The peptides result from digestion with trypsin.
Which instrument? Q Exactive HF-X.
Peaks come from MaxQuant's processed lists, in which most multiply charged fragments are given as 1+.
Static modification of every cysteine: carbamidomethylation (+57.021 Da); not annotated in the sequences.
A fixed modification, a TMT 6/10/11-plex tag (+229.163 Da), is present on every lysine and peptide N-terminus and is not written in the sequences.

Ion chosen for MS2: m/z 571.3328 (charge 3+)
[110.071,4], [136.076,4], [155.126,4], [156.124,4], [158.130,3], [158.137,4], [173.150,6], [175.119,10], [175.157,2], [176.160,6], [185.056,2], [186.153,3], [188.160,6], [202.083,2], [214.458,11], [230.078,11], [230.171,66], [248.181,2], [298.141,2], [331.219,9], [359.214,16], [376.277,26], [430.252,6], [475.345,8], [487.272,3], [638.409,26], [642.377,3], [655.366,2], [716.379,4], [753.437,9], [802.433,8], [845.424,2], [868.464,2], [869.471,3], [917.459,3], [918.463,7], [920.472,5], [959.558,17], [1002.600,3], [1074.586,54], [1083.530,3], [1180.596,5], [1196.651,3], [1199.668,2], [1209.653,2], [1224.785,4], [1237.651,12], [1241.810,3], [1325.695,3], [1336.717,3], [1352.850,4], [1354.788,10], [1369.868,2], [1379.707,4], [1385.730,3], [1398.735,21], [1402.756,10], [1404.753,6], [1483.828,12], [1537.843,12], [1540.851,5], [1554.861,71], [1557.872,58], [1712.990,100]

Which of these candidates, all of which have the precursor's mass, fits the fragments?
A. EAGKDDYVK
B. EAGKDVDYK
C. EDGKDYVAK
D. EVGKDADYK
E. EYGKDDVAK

A
Count of matched b and y ions: 12 for A, 8 for B, 3 for C, 3 for D and 3 for E.

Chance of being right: 99%
What each peak is:
  136.076 imm. Y
  230.171 whole tag
  331.219 a1
  359.214 b1
  376.277 y1
  430.252 b2
  475.345 y2
  487.272 b3
  638.409 y3
  753.437 y4
  868.464 y5
  959.558 b5
  1074.586 b6
  1209.653 a7
  1237.651 b7
  1336.717 b8